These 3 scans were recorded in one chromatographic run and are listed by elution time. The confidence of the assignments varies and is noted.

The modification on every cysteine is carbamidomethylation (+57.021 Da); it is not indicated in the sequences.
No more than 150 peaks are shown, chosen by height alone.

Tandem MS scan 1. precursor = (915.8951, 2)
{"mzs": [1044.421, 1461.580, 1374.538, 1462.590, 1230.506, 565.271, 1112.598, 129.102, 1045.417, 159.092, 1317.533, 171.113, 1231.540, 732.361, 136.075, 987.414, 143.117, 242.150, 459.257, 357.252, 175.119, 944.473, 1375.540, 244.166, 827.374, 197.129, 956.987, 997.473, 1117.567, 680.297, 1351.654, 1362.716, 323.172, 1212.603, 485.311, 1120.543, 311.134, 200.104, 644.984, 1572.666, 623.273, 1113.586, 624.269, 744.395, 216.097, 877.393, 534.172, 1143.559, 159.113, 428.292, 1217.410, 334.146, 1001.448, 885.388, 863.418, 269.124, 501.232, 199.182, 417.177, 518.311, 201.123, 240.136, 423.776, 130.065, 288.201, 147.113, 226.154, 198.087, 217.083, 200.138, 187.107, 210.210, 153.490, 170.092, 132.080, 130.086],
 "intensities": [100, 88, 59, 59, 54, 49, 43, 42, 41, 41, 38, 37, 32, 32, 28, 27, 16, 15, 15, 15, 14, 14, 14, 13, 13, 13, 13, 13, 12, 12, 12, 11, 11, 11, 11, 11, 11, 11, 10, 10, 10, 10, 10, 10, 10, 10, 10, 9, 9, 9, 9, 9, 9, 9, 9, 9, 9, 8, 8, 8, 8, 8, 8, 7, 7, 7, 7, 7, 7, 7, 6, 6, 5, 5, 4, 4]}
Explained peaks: nothing assigned
Leading candidate: none found

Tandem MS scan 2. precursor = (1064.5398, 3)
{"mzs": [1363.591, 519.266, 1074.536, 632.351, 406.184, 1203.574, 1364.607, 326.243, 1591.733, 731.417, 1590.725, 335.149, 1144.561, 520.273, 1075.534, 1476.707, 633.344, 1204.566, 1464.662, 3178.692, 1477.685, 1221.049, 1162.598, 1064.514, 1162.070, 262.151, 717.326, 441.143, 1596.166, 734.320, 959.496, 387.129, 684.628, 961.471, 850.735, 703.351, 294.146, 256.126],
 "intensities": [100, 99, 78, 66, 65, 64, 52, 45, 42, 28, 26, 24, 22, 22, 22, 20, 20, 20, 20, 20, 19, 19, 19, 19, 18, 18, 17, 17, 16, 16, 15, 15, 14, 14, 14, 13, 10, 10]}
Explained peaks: 326.243 [b_3] | 335.149 [y_2] | 406.184 [y_3] | 519.266 [y_4] | 520.273 [y_4 isotope] | 632.351 [y_5] | 731.417 [y_6] | 1074.536 [y_10] | 1075.534 [y_10 isotope] | 1203.574 [y_11] | 1363.591 [y_12] | 1476.707 [y_13] | 1590.725 [y_14] | 1591.733 [y_14 isotope]
Leading candidate: VIIVTGANTGIGYAAAQNLCEGGNDVILACR selected as M+1
Estimated probability: 0.85

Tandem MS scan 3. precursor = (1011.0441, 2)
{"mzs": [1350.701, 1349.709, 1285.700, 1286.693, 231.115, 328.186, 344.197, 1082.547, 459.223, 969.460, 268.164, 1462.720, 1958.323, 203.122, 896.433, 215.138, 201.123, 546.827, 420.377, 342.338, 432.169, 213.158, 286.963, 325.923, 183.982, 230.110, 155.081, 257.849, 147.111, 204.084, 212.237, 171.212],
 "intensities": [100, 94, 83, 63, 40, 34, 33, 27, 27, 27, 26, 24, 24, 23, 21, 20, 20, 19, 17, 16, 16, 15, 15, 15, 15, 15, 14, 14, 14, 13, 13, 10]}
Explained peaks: 147.111 [y_1] | 201.123 [y_2-NH3] | 203.122 [a_2] | 231.115 [b_2] | 268.164 [LPG internal] | 328.186 [LVD internal] | 344.197 [b_3] | 969.460 [y_9] | 1082.547 [y_10] | 1285.700 [y_13-CH4SO] | 1286.693 [y_13-CH4SO isotope] | 1349.709 [y_13] | 1350.701 [y_13 isotope]
Leading candidate: MVLVDLPGIISTETSVM[Oxidation]AK selected as M+1
Estimated probability: 0.90

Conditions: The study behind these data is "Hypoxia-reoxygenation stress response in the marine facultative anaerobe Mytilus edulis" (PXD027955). The sample is from Mytilus edulis. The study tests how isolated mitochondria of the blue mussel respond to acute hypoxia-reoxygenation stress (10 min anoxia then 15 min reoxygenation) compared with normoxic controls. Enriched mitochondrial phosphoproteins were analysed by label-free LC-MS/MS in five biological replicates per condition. The sample: material: digestive gland mitochondria; extract: phosphoprotein enrichment; treatment: hypoxia-reoxygenation (10 min anoxia, 15 min reoxygenation). Proteolytic enzyme: trypsin. Analysis was carried out on Q Exactive.